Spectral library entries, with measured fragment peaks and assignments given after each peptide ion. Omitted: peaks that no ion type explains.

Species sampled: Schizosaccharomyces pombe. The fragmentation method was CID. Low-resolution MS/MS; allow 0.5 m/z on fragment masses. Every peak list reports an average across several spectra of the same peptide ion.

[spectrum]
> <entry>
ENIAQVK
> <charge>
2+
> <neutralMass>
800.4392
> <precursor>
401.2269
Peak m/z	RelativeIntensity	ion
129.1	26	y1-H2O
130.1	27	y1-NH3
147.1	94	y1
226.1	59	b2-H2O
228.2	25	y2-H2O
244.1	26	b2
246.2	432	y2
279.8	30	y5 2+
339.1	369	b3-H2O
356.2	41	y3-H2O
374.2	536	y3
375.3	30	y3 iso1
392.2	999	prec-H2O 2+
445.3	766	y4
446.3	41	y4 iso1
538.2	260	b5-H2O
558.4	128	y5
559.5	12	y5 iso1
637.3	221	b6-H2O
Reliability: 99%

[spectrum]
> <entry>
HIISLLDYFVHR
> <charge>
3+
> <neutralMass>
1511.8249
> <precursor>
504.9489
Peak m/z	RelativeIntensity	ion
175.1	119	y1
251.3	309	b2
312.3	312	y2
361.3	628	y5 2+
411.3	818	y3
412.3	200	y3 iso1
418.9	256	y6 2+
475.3	257	y7 2+
478.4	132	b8 2+
499.1	168	prec-H2O 3+
532.0	111	y8 2+
558.4	792	y4
559.3	240	y4 iso1
564.5	375	b5
565.4	144	b5 iso1
575.3	198	y9 2+
632.0	999	y10 2+
688.6	330	y11 2+
721.5	301	y5
722.6	147	y5 iso1
792.5	697	b7
793.5	289	b7 iso1
836.4	403	y6
837.4	151	y6 iso1
Reliability: 99%

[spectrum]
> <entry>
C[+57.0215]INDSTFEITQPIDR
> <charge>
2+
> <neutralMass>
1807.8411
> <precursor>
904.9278
Peak m/z	RelativeIntensity	ion
500.3	999	y4
501.4	102	y4 iso1
503.2	21	b4
611.3	73	y5-NH3
628.3	148	y5
629.4	41	y5 iso1
673.3	34	b6-H2O
729.3	408	y6
730.4	64	y6 iso1
820.4	43	b7-H2O
838.3	24	b7
842.5	148	y7
949.3	29	b8-H2O
967.4	66	b8
968.5	42	b8 iso1
971.3	169	y8
1062.4	52	b9-H2O
1063.2	87	b9-NH3
1080.4	153	b9
1081.5	31	b9 iso1
1118.6	103	y9
1164.3	30	b10-NH3
1181.4	125	b10
1182.5	42	b10 iso1
1219.5	51	y10
1291.4	225	b11-H2O
1306.7	43	y11
1309.5	522	b11
1310.5	194	b11 iso1
1535.7	43	y13
1536.6	24	y13 iso1
Reliability: 99%

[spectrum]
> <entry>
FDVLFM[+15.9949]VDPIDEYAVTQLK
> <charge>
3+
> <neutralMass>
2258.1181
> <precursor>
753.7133
Peak m/z	RelativeIntensity	ion
362.1	140	b3
388.3	250	y3
475.3	131	b4
489.3	816	y4
490.4	134	y4 iso1
570.3	143	y5-H2O
588.4	809	y5
589.4	167	y5 iso1
604.2	186	b5-H2O
622.3	386	b5
639.1	465	y11 2+
659.4	808	y6
660.5	210	y6 iso1
687.3	168	y12-H2O 2+
696.5	694	y12 2+
719.5	144	b12 2+
769.3	147	b6
800.9	344	b13 2+
819.6	514	y14 2+
822.5	344	y7
836.5	879	b14 2+
868.4	651	b7
869.3	201	b7 iso1
886.0	805	b15 2+
893.2	518	y15 2+
927.5	205	b16-H2O 2+
936.6	660	b16 2+
949.7	219	y16 2+
951.5	153	y8
983.3	434	b8
999.0	128	y17 2+
1000.6	204	b17 2+
1057.2	999	b18 2+
1066.5	279	y9
1067.6	130	y9 iso1
1437.6	311	b12
1438.6	169	b12 iso1
Reliability: 99%

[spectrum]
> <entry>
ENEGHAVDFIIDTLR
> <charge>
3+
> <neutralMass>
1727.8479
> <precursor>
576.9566
Peak m/z	RelativeIntensity	ion
288.2	43	y2
309.2	81	y5 2+
389.3	125	y3
486.4	71	y4-H2O
500.6	101	b9 2+
504.4	481	y4
505.2	98	y4 iso1
547.7	314	b10-H2O 2+
557.0	387	b10 2+
567.3	319	b5
599.4	61	y5-H2O
604.5	120	b11-H2O 2+
613.5	242	b11 2+
617.3	999	y5
618.4	176	y5 iso1
671.0	68	b12 2+
737.4	38	b7
834.3	102	b8-H2O
999.4	92	b9
1112.5	41	b10
Reliability: 99%